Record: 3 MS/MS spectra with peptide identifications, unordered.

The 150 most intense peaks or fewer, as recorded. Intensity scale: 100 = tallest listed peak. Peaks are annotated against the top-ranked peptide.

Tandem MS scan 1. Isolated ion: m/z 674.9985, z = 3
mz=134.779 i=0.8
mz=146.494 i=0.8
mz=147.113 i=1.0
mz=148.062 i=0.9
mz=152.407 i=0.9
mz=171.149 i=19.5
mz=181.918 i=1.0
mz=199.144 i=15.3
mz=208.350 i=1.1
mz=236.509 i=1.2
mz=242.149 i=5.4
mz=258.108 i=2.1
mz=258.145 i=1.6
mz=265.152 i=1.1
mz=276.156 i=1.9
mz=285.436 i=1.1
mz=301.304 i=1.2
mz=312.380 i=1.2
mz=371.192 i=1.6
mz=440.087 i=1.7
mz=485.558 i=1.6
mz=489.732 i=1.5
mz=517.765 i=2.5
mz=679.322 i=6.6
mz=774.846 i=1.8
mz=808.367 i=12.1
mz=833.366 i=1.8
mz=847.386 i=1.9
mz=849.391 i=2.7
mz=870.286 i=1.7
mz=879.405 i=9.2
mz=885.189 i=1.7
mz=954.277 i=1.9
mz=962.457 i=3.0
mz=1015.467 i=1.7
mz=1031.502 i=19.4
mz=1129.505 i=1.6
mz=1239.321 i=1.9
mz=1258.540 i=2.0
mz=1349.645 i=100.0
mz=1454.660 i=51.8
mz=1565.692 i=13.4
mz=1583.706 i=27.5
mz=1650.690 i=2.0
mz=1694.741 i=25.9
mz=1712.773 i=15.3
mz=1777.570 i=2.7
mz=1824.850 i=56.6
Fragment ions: 1824.850 y16; 1454.660 y13; 1583.706 y14; 1694.741 y15-17; 171.149 a2; 1031.502 b9; 199.144 b2; 1565.692 y14-18; 808.367 y7; 879.405 y8; 679.322 y6; 242.149 IQ internal; 962.457 y17^2; 258.108 QE internal; 1258.540 y11; 276.156 y2; 847.386 y15-18^2; 1129.505 y10; 258.145 y2-18; 371.192 IQE internal; 147.113 y1
Call: VVIQEPVEDLAESSQTEK + a sodium ion in place of a proton (+21.982 Da) (site open) 0.90

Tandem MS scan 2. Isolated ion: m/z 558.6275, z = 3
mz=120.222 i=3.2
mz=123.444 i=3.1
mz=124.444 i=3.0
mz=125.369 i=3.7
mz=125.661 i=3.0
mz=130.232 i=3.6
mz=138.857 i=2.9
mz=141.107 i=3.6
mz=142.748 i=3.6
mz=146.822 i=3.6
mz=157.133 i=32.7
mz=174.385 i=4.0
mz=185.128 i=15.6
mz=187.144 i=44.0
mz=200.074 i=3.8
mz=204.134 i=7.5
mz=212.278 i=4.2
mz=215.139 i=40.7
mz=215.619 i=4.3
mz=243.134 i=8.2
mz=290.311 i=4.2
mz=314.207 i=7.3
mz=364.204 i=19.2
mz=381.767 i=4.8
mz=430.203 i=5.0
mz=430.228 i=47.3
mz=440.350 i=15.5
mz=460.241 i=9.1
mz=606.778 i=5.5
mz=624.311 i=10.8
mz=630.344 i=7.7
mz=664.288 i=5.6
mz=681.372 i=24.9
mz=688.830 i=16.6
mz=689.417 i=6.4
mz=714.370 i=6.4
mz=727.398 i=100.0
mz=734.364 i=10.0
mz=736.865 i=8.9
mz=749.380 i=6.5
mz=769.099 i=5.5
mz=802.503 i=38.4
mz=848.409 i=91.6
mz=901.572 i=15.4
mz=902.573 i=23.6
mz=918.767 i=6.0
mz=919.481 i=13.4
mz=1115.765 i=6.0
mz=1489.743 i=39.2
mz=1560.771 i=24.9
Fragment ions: 727.398 y7; 848.409 b8; 430.228 y4; 215.139 IE-28 internal; 1489.743 y14; 157.133 a2; 1560.771 y15; 364.204 y7^2; 688.830 y13^2; 185.128 b2; 624.311 y12^2; 734.364 b7; 736.865 y14-17^2; 243.134 IE internal; 630.344 y6; 204.134 y2; 215.619 y4^2
Call: LAIELGDNVPSLPEGK + a sodium ion in place of a proton (+21.982 Da) (site open) 0.90

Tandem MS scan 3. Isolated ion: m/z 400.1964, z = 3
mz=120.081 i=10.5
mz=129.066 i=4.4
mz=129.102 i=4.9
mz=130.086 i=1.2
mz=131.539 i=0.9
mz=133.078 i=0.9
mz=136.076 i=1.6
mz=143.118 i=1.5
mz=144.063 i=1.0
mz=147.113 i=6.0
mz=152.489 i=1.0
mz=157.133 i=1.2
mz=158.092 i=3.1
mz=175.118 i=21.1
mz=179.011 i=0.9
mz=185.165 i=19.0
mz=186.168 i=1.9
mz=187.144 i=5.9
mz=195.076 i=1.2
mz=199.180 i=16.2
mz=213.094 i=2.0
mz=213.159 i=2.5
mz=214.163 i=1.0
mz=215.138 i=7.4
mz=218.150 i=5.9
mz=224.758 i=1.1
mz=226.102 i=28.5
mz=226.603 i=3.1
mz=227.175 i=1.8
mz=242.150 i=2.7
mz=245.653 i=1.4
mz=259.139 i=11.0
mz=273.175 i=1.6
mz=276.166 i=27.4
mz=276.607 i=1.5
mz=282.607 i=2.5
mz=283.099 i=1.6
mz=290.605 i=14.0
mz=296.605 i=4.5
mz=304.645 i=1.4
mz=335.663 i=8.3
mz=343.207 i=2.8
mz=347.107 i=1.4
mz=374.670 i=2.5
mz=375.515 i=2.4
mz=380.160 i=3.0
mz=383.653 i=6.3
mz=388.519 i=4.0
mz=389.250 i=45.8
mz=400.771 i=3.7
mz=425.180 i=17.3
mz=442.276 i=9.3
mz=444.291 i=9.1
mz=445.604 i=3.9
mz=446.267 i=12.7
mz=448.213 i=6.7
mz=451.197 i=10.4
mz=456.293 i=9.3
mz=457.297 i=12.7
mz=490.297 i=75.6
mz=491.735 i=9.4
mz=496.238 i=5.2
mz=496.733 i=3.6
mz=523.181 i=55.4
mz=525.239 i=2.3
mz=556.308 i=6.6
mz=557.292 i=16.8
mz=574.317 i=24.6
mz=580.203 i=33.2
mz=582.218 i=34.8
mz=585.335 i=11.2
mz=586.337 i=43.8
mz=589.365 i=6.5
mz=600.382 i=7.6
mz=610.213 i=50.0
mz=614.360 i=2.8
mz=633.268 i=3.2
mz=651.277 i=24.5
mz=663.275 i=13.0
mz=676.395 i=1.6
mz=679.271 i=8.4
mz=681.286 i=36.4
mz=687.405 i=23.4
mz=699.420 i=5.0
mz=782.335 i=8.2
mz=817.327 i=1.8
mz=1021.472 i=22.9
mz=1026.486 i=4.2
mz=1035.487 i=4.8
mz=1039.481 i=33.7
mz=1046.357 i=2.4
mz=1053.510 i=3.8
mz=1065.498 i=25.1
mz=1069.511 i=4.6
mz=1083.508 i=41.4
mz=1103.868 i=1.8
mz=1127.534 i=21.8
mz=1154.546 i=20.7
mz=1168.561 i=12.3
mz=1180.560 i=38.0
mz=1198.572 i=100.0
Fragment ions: 1198.572 prec; 490.297 y4; 523.181 b6; 610.213 b7; 389.250 y3; 582.218 a7; 276.166 y2; 1127.534 y11; 175.118 y1; 259.139 y2-17; 589.365 y5; 129.066 b2; 158.092 y1-17; 242.150 GAL internal; 676.395 y6; 245.653 y4^2
Call: AGALGDSVTITR, carrying a calcium ion in place of two protons (+37.947 Da) at an undetermined site 0.90

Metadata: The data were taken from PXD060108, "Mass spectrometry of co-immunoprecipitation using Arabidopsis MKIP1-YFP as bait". Sample organism: Arabidopsis thaliana. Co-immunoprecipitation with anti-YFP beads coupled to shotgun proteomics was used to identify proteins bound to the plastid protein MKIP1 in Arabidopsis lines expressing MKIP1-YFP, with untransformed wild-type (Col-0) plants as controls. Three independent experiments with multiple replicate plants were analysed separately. Enzymatic digestion was performed using trypsin. Instrument = Q Exactive. Fragment peaks have been charge-reduced to 1+ wherever their charge could be determined.